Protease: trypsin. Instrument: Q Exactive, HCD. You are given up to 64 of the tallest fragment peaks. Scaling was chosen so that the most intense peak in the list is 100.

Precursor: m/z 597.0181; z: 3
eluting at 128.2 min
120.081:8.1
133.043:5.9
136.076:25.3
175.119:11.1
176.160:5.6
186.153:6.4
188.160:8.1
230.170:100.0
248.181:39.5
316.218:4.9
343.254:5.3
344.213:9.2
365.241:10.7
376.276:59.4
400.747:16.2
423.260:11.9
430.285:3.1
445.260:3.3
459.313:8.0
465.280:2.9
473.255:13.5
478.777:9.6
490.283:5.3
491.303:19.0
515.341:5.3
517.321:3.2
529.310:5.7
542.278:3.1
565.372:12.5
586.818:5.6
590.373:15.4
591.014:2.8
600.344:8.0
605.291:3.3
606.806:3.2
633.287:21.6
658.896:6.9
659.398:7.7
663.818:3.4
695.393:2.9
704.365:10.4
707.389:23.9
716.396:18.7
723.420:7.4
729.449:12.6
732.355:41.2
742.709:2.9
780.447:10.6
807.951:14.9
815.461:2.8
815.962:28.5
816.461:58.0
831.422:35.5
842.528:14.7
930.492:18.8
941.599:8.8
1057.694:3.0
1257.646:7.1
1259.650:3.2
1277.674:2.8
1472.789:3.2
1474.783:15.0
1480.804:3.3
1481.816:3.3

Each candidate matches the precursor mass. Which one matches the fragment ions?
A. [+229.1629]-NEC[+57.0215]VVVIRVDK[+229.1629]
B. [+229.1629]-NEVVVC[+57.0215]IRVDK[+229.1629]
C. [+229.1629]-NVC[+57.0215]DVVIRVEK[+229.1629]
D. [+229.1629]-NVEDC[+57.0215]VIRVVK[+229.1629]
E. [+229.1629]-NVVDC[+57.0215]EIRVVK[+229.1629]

Answer A: [+229.1629]-NEC[+57.0215]VVVIRVDK[+229.1629].

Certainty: 99%
Peak labels: 376.276 -> y1+, 491.303 -> y2+, 590.373 -> y3+, 430.285 -> y5++, 1057.694 -> y7+, 658.896 -> y9++, 723.420 -> y10++, 344.213 -> b1+, 473.255 -> b2+, 633.287 -> b3+, 732.355 -> b4+, 831.422 -> b5+, 930.492 -> b6+, 600.344 -> b8++, 707.389 -> b10++, 729.449 -> y4-NH3+, 842.528 -> y5-NH3+, 941.599 -> y6-NH3+, 316.218 -> a1+, 445.260 -> a2+, 605.291 -> a3+, 704.365 -> a4+, 591.014 -> precursor-H2O+++, 133.043 -> Imm-C(cam), 230.170 -> whole tag, 659.398 -> y9++ 13C